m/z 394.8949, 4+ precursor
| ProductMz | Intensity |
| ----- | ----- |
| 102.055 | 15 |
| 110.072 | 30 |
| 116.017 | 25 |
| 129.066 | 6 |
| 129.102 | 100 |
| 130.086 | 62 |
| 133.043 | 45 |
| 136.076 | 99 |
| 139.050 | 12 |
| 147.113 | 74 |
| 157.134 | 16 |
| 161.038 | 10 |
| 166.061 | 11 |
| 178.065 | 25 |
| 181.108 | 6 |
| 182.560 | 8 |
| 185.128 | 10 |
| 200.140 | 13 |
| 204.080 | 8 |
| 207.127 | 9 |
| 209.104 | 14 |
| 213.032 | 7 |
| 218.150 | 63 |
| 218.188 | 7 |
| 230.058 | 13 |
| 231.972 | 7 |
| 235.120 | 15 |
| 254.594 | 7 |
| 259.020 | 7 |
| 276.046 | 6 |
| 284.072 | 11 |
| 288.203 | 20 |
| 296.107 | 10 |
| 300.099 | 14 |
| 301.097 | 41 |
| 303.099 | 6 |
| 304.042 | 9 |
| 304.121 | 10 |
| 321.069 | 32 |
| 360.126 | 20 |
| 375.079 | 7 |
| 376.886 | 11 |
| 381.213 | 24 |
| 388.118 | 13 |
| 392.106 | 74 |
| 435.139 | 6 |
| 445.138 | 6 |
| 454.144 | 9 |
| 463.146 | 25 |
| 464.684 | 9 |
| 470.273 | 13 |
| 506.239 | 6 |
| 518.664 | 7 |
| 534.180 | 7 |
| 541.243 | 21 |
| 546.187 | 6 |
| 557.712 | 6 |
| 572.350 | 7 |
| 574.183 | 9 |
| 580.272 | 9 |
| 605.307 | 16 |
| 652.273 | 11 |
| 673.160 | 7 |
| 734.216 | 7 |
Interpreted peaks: 102.055 imm. E | 110.072 imm. H | 129.102 y1-H2O | 130.086 y1-NH3 | 133.043 a1 | 136.076 imm. Y | 147.113 y1 | 200.140 y2-H2O | 218.150 y2 | 235.120 internal-PH | 321.069 b2 | 381.213 y3 | 392.106 b3 | 445.138 internal-AD[Cation:Al]PH | 454.144 b8++ | 463.146 b4 | 518.664 b9++ | 534.180 b5 | 541.243 y4 | 557.712 y9++ | 652.273 y5-H2O | 673.160 b6
First choice: C[Carbamidomethyl]C[Carbamidomethyl]AAADPHEC[Carbamidomethyl]YAK plus an aluminium ion in place of three protons (+23.958 Da), site not determined, 90%
Protein match: Albumin (ALB, P02768)
Position in protein: 384-396
Taxon: Homo sapiens
Precursor neutral mass: 1575.550 Da

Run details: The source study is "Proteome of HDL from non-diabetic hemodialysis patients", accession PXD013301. In terms of species, the sample is from Homo sapiens. Experimental condition: material: HDL from plasma; clinical group: hemodialysis, non-diabetic. The proteins were cleaved with trypsin. Which instrument? Q Exactive.